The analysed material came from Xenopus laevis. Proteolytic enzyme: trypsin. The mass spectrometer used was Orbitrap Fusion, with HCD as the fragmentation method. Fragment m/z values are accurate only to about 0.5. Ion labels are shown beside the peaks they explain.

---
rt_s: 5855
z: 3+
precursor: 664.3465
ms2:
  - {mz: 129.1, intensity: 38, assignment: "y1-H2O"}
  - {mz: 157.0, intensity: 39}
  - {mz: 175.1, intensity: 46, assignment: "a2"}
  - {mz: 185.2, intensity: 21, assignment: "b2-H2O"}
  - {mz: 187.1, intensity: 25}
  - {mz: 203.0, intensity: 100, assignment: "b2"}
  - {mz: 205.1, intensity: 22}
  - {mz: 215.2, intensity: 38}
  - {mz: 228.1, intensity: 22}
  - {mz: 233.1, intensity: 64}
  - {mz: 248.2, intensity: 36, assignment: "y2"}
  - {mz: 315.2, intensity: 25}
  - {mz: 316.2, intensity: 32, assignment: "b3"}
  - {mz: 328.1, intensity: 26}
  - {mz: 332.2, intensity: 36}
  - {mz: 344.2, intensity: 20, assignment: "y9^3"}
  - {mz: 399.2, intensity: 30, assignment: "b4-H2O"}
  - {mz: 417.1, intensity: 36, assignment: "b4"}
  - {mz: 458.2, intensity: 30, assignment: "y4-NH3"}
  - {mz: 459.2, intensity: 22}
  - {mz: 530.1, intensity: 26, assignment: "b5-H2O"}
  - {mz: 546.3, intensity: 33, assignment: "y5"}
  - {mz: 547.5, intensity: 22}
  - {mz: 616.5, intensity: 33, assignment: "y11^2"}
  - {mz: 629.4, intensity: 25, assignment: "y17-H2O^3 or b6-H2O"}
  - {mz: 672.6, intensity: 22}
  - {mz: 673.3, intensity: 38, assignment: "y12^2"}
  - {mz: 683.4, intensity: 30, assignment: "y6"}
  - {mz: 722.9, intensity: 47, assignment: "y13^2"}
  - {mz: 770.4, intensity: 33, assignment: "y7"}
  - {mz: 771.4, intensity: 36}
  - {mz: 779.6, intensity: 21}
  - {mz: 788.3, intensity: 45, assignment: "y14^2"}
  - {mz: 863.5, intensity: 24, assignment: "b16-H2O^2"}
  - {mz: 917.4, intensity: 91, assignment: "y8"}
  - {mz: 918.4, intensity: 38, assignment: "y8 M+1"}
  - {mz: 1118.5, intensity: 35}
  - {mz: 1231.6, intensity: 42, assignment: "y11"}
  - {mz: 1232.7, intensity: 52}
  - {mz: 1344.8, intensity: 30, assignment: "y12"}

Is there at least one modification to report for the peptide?
No, none.

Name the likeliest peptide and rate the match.
SDLTMVLNSIFSHAQVTK
Certainty: 99%
Also possible: none

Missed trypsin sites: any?
There are none.

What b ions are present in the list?
b2, b3 and b4.

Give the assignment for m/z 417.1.
The ion at m/z 417.1 is b4, corresponding to the first 4 residues (SDLT), charge 1+.